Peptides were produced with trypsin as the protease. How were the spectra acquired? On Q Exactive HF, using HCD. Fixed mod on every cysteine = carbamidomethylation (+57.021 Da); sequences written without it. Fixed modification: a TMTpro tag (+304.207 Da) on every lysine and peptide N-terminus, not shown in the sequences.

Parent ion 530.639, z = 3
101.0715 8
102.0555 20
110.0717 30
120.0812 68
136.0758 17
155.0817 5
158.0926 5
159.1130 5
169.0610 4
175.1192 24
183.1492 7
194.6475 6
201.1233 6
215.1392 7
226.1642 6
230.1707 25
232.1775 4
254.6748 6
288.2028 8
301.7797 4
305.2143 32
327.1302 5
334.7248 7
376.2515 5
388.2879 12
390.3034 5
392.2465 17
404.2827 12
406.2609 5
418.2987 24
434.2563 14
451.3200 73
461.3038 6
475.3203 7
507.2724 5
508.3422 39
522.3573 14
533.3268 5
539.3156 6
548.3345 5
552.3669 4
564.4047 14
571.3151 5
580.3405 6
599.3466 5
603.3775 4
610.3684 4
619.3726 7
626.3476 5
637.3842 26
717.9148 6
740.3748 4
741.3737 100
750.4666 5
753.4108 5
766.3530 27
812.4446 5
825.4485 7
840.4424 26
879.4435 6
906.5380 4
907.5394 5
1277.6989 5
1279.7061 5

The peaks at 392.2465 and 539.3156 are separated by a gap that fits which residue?
The difference is 147.0691, which corresponds to phenylalanine (F), residue mass 147.0684.

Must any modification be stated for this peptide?
None.

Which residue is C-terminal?
It is lysine (K).

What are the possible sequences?
SFSDVIEGK (very high)

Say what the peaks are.
y1 (451.3200), y1^2 (226.1642), y2 (508.3422), y2^2 (254.6748), y3 (637.3842), y4 (750.4666), b1 (392.2465), b2 (539.3156), b3 (626.3476), b4 (741.3737), b5 (840.4424), y3-H2O (619.3726), a5 (812.4446), immonium E (102.0555), immonium F (120.0812), cleaved tag (305.2143)

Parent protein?
DNA-directed RNA polymerase subunit beta' (rpoC1, P56763), residues 355 to 363.

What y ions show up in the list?
y1, y2, y3 and y4.

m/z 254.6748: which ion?
That peak, m/z 254.6748, is y2^2: the last 2 residues (GK), charge 2+.

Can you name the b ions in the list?
b1, b2, b3, b4 and b5.